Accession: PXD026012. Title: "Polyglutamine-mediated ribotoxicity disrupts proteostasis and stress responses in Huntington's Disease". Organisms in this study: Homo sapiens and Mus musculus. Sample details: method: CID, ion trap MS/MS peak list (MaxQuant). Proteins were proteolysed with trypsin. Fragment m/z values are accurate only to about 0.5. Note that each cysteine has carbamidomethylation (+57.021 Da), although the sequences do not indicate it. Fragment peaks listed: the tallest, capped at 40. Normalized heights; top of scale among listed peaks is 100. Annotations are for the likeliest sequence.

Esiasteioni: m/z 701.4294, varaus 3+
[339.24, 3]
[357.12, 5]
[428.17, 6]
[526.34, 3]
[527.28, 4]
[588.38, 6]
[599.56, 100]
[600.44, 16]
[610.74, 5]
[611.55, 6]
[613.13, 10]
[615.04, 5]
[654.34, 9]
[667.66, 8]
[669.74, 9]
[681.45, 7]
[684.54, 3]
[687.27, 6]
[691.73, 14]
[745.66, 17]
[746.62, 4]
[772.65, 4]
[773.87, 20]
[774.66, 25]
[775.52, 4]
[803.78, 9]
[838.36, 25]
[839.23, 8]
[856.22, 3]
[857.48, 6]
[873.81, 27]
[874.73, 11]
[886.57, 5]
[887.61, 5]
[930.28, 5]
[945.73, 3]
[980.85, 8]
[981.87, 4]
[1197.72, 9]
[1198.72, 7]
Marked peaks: 667.66 y12 2+, 745.66 y14 2+ +GV, 773.87 y15 2+ +G, 838.36 y16 2+ +Q, 873.81 y17 2+ +A, 930.28 y18 2+ +I, 980.85 y19 2+ +T, 654.34 y19 3+, 357.12 b3 +(+43.01)-VTI, 428.17 b4 +A, 613.13 b6 +QG, 339.24 b3-H2O
Call: (+43.01)-VTIAQGGVLPNIQAVLLPKK
ID confidence: toss-up, 40%
Alternatives: none
Measured neutral mass: 2101.266 Da